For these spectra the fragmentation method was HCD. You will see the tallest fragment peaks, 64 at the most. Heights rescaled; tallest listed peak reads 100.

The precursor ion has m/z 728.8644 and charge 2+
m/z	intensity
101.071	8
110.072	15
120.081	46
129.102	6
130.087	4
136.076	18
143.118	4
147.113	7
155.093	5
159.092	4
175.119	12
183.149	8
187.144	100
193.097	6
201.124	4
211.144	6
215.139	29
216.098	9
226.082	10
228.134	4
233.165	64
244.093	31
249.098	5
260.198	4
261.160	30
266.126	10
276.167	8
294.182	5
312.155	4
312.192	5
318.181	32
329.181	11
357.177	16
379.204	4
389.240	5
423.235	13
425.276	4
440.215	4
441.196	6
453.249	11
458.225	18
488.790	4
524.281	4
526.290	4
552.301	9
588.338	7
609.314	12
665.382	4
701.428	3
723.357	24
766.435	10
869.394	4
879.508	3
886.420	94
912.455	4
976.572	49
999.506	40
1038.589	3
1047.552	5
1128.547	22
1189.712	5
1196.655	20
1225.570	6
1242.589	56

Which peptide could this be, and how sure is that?
TLNEIYNWFTR
Match probability: 99%

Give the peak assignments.
175.119 y1; 276.167 y2; 423.235 y3; 609.314 y4; 723.357 y5; 886.420 y6; 999.506 y7; 1128.547 y8; 1242.589 y9; 215.139 b2; 329.181 b3; 458.225 b4; 869.394 y6-NH3; 1225.570 y9-NH3; 312.155 b3-NH3; 440.215 b4-H2O; 441.196 b4-NH3; 187.144 a2; 216.098 int(NE-CO); 226.082 int(NE-H2O); 228.134 int(LN); 244.093 int(NE); 357.177 int(LNE); 120.081 imm. F; 136.076 imm. Y; 159.092 imm. W

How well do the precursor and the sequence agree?
From the calculated m/z, 728.8646, an error of -0.3 ppm follows.

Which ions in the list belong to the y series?
y1, y2, y3, y4, y5, y6, y7, y8 and y9.